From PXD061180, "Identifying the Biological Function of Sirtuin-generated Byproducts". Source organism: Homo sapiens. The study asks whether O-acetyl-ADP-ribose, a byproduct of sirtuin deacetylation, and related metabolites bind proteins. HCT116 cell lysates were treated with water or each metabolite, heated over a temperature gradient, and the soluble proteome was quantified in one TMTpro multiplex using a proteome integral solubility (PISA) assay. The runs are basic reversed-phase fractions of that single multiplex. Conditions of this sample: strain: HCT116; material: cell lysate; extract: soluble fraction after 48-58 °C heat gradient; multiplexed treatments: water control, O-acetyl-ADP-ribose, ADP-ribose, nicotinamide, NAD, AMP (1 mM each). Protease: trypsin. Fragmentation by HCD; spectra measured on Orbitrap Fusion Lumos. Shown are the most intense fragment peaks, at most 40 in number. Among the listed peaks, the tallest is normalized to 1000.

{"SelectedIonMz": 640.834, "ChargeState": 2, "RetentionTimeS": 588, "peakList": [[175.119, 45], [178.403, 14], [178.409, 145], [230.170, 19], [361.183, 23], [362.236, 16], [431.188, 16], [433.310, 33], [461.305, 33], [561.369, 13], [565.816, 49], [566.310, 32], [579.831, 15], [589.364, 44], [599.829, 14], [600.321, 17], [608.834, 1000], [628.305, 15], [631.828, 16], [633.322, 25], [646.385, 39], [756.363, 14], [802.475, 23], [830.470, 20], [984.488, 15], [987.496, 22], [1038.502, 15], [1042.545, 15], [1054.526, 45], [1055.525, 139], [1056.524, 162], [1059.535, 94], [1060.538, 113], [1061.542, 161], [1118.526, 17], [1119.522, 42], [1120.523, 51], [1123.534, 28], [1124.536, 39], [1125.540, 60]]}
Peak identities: [(175.119, "y1"), (362.236, "b1"), (461.305, "b2"), (589.364, "b3"), (646.385, "b4"), (830.470, "b6"), (628.305, "y6-CH4SO"), (756.363, "y7-CH4SO"), (1042.545, "b8-CH4SO"), (433.310, "a2"), (561.369, "a3"), (802.475, "a6"), (608.834, "prec-CH4SO++"), (631.828, "prec-H2O++")]
Match: (tmtpro)-GVQGPSM(ox)ER - 0.90
Mods: a TMTpro tag on the N-terminus and oxidation on M7
Chemical formula: C46[13C]7H90N14[15N]2O18S
Calculated monoisotopic mass: 1279.6515 Da
Matched intensity: 49%